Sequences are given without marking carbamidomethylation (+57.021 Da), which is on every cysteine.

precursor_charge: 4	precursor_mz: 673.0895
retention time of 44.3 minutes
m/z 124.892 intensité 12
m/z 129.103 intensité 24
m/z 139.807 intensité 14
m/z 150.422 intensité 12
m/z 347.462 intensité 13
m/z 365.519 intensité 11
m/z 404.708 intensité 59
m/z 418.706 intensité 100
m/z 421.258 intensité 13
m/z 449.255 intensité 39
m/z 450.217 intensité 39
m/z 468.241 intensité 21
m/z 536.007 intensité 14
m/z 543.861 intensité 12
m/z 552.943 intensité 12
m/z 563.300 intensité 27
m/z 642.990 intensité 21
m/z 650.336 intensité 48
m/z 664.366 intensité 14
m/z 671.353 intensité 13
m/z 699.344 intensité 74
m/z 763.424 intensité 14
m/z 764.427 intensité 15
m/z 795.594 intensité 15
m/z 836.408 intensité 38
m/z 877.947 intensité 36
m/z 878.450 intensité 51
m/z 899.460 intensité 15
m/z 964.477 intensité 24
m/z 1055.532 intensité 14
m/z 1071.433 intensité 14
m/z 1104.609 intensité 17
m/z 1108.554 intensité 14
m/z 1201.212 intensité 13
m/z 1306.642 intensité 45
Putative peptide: DDRLAQHVPTLHPTSEELSIGSMR
Est. probability: 90%
PTMs: none
Molecular formula: C113H185N35O39S
Theoretical neutral mass: 2688.3290 Da
Error: -0.0 ppm
Matched intensity: 67%
Cleavages seen: 10 of 23
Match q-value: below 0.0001
Measured neutral mass: 2688.329 Da
What each peak is:
y4	450.217
y5	563.300
y6	650.336
y7	763.424
y10	1108.554
y12	1306.642
y16 2+	877.947
b6	699.344
b7	836.408
b7 2+	418.706
b8 2+	468.241
b16 2+	899.460
b17 3+	642.990
b19-NH3 2+	1055.532
a6	671.353
int. PTLH	449.255
y16 2+ 13C	878.450

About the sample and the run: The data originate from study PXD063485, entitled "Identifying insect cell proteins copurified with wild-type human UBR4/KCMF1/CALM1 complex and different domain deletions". Source organism: Trichoplusia ni. Digestion protease: trypsin. Instrument used: Orbitrap Exploris 480. Fragmentation used: HCD.